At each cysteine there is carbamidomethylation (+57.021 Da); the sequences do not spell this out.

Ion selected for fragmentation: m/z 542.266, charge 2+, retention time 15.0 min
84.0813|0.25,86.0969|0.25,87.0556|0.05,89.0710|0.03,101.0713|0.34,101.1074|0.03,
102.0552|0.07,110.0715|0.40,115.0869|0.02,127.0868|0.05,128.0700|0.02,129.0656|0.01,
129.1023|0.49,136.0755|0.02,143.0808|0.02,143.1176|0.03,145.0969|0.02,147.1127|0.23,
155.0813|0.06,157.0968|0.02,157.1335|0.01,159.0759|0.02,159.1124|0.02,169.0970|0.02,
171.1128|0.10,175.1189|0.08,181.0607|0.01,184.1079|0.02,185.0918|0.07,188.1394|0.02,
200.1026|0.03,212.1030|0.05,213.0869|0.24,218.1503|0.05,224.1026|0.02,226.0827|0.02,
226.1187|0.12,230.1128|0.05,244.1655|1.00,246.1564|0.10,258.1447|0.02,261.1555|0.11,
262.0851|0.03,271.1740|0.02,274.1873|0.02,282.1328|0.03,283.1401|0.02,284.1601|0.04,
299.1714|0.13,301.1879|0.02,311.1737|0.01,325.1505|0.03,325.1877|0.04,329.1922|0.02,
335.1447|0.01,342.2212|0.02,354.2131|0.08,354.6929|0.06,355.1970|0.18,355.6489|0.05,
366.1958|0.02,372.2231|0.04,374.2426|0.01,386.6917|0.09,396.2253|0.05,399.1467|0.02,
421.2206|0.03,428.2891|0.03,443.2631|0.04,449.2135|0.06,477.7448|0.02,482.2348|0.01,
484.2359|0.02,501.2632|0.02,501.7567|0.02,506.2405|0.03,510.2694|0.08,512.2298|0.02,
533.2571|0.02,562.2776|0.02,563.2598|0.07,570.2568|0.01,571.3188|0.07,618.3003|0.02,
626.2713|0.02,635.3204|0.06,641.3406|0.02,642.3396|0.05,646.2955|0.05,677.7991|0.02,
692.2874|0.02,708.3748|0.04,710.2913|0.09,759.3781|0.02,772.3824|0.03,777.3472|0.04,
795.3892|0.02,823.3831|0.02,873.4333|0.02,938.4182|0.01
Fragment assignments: 84.08 = K-NH3 immonium | 86.10 = L/I immonium | 87.06 = N immonium | 101.11 = K immonium | 102.06 = E immonium | 110.07 = H immonium | 128.07 = a1 | 129.10 = y1-H2O | 147.11 = y1 | 185.09 = a2 | 213.09 = b2 | 261.16 = y2 | 262.09 = int GGM[+15.9949] | 282.13 = b6 2+ | 284.16 = a3 | 354.69 = y7-CH4SO 2+ | 355.65 = b7 2+ | 374.24 = y3 | 386.69 = y7 2+ | 399.15 = int HGGM[+15.9949] | 421.22 = a4 | 449.21 = b4 | 506.24 = b5 | 510.27 = p-CH4SO 2+ | 533.26 = p-H2O 2+ | 563.26 = b6 | 571.32 = y6-CH4SO | 618.30 = y6-NH3 | 635.32 = y6 | 646.30 = b7-CH4SO | 692.29 = b7-H2O | 708.37 = y7-CH4SO | 710.29 = b7 | 759.38 = b8-CH4SO | 772.38 = y7 | 823.38 = b8
Likeliest peptide: [+26.0157]-EGVHGGM[+15.9949]INK
Assignment confidence: moderate
Alternatives: none in contention
Observed mass: 1082.517 Da

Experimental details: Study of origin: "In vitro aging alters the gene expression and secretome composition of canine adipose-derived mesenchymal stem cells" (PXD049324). Species: Canis lupus familiaris. Experimental condition: strain: adipose-derived mesenchymal stem cells; material: secretome (conditioned culture medium); health: healthy donor; medium: serum-free DMEM low glucose, 48 h; extract: TCA/deoxycholate protein precipitation, trypsin digest. Peptides were produced with trypsin as the protease. Spectrometer: Q Exactive Plus.